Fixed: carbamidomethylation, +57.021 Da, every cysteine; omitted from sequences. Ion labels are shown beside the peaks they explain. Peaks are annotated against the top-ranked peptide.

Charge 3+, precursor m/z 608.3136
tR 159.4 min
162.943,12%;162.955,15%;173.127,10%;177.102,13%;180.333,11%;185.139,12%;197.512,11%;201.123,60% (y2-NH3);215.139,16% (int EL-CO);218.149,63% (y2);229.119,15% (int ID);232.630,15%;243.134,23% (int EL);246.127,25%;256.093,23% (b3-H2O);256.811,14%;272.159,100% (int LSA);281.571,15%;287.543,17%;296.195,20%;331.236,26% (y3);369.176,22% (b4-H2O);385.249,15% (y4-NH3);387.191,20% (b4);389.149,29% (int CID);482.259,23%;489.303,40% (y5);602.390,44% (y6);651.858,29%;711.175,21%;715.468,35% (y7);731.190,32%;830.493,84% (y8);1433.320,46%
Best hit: GSELEGFCIDLLSAIAK
Confidence in the match: 90%
Calculated monoisotopic mass: 1821.9183 Da | Share of listed intensity explained: 64% | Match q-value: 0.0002 | Neutral mass: 1821.919 Da | Residues whose order the peaks leave open: G1-L4, E5-I9, S13-A14, A16-K17

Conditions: The sample: organism: Carassius carassius. The proteins were cleaved with trypsin. Mass spectrometer: Q Exactive.